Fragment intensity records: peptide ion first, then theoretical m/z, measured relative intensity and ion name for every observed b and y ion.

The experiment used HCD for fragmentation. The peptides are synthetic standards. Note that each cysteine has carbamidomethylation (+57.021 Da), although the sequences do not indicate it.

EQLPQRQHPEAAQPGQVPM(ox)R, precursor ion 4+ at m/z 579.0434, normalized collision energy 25
175.1190;1 [y1]
210.1072;9 [y3^2]
258.1085;1 [b2]
259.6414;3 [y4^2]
323.6707;1 [y5^2]
400.7078;29 [y7^2]
419.2071;56 [y3]
468.2453;1 [b4]
505.2551;5 [b13^3]
518.2755;20 [y4]
537.6060;1 [b14^3]
556.6132;5 [b15^3]
599.2993;2 [b16^3]
622.3126;2 [b10^2]
632.3221;4 [b17^3]
646.3341;15 [y5]
648.3270;1 [y17^3]
648.8219;3 [y12^2]
657.8311;3 [b11^2]
693.3497;21 [b12^2]
703.3556;7 [y6]
757.3790;100 [b13^2]
800.4083;11 [y7]
834.4161;19 [b15^2]
898.4454;24 [b16^2]
947.9796;2 [b17^2]
1017.5225;3 [b8]

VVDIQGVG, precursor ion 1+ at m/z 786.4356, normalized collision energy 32
175.1077;4 [y2]
199.1441;20 [b2]
314.1711;100 [b3]
360.1878;13 [y4]
427.2551;13 [b4]
555.3137;4 [b5]
612.3351;16 [b6]
711.4036;2 [b7]

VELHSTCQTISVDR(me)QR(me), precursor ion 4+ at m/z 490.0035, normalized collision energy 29
189.1346;7 [y1]
229.1183;22 [b2]
244.1586;27 [y3^2]
317.1932;1 [y2]
351.2063;2 [y5^2]
394.7223;58 [y6^2]
414.1895;3 [b7^2]
451.2643;82 [y7^2]
478.2187;2 [b8^2]
479.2613;7 [b4]
487.3099;5 [y3]
501.7882;100 [y8^2]
539.2705;42 [y13^3]
565.8174;50 [y9^2]
576.9651;17 [y14^3]
619.9794;28 [y15^3]
645.8328;20 [y10^2]
667.3409;7 [b6]
696.3566;19 [y11^2]
739.8726;67 [y12^2]
808.4021;10 [y13^2]
827.3716;7 [b7]
955.4302;6 [b8]